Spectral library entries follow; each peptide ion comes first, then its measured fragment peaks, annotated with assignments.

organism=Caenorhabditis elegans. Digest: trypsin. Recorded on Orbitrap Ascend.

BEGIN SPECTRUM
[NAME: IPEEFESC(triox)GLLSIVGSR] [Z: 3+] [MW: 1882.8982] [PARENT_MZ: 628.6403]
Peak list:
120.081 | 9 F immonium
129.102 | 4
136.076 | 3
143.118 | 3
143.481 | 5
158.093 | 3 y1-NH3+
173.128 | 14 int(LS-CO)
175.119 | 8 y1+
183.113 | 4 int(LS-H2O)
185.165 | 2
187.144 | 7
194.117 | 6
201.123 | 9 int(LS)
215.139 | 3
225.197 | 2
262.151 | 3 y2+
319.172 | 38 y3+
356.144 | 3 int(PEE)
357.218 | 2 y7-H2O++
366.224 | 3 y7++
389.173 | 3
401.214 | 3 y4-NH3+
418.241 | 72 y4+
442.271 | 2 y9-H2O++
469.230 | 7 b4+
503.211 | 4 int(PEEF)
531.325 | 30 y5+
547.557 | 3
600.347 | 3 y6-H2O+
616.298 | 12 b5+
618.357 | 100 y6+
620.315 | 3
622.967 | 2 precursor-NH3+++
632.255 | 5 int(PEEFE)
645.341 | 3
668.295 | 4
677.297 | 2
713.427 | 3 y7-H2O+
719.289 | 3 int(PEEFES)
731.441 | 25 y7+
745.339 | 12 b6+
756.355 | 5
783.410 | 2
814.362 | 3 b7-H2O+
832.371 | 9 b7+
855.428 | 2
856.942 | 2
875.415 | 9
901.401 | 3
927.301 | 4
940.400 | 4
942.457 | 4 precursor++
958.415 | 36
965.356 | 2 b8-H2O+
983.370 | 4 b8+
1002.473 | 2
1012.391 | 3 a9+
1022.375 | 4 b9-H2O+
1040.387 | 51 b9+
1043.507 | 7
1125.473 | 5 a10+
1153.471 | 22 b10+
1266.570 | 2
1335.563 | 4
END SPECTRUM
Estimated probability: 90%

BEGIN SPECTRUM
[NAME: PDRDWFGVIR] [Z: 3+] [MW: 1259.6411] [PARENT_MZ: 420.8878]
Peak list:
110.071 | 3
120.081 | 50 F immonium
128.107 | 3
129.102 | 11
130.065 | 15
130.086 | 4
136.076 | 4
141.066 | 3
143.118 | 3
143.480 | 4
146.060 | 3
147.113 | 5
156.113 | 3
158.093 | 3 y1-NH3+
159.077 | 4
159.092 | 24 W immonium
170.060 | 2
175.119 | 29 y1+
183.149 | 2
206.619 | 3
232.112 | 4
232.141 | 3
233.165 | 3
242.611 | 11 b4++
244.112 | 2
271.176 | 10 y2-NH3+
288.203 | 22 y2+
296.188 | 4
321.653 | 16
333.192 | 3
335.651 | 13 b5++
363.182 | 5
387.163 | 3 int(DRD)
387.271 | 14 y3+
395.187 | 43
404.942 | 4
406.922 | 5
409.185 | 4 b6++
422.955 | 2
423.698 | 2
427.267 | 3 y4-NH3+
444.293 | 100 y4+
451.250 | 3
467.191 | 3 b4-NH3+
484.215 | 32 b4+
500.354 | 4
501.241 | 3
524.787 | 12 y8++
541.237 | 3
545.246 | 3
572.747 | 3
573.243 | 4 int(DRDW)
582.301 | 42 y9++
591.361 | 23 y5+
642.298 | 12 a5+
660.311 | 3
670.294 | 27 b5+
688.305 | 7
692.315 | 3
777.442 | 5 y6+
789.367 | 3 a6+
817.364 | 3 b6+
874.385 | 8 b7+
876.399 | 3
END SPECTRUM
Estimated probability: 99%

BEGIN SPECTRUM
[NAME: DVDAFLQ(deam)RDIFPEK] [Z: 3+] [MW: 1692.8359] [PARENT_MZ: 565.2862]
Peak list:
102.055 | 2 E immonium
110.071 | 3
120.081 | 24 F immonium
127.087 | 3
129.102 | 11 y1-H2O+
130.086 | 6 y1-NH3+
136.076 | 3
142.086 | 4
143.118 | 9
143.476 | 4
143.484 | 5
147.113 | 9 y1+
159.076 | 2
169.097 | 2
173.129 | 5
175.119 | 4
186.124 | 3
187.108 | 71 y3++
199.108 | 3 int(PE-CO)
201.123 | 4
215.102 | 11 b2+
225.196 | 6
227.102 | 5 int(PE)
243.133 | 2 int(LQ(deam))
244.166 | 3
321.254 | 3
330.129 | 5 b3+
341.219 | 4
359.204 | 3
373.208 | 17 y3+
423.720 | 2
438.271 | 17
502.313 | 31
516.248 | 3
517.774 | 3
520.279 | 5 y4+
553.264 | 4
553.312 | 5
573.811 | 5 y9++
647.347 | 10 y10++
652.377 | 8
664.331 | 6
666.344 | 4
676.338 | 3
682.863 | 18 y11++
690.365 | 5
700.334 | 3
731.374 | 4
731.871 | 4 y12-NH3++
737.889 | 2
740.289 | 2
740.377 | 100 y12++
751.445 | 2
764.400 | 2
816.411 | 2
847.393 | 6
904.510 | 6
921.485 | 3
960.483 | 5
1031.485 | 3
1033.526 | 2 y8+
1079.554 | 3
1107.547 | 20
1333.646 | 6
END SPECTRUM
Estimated probability: 95%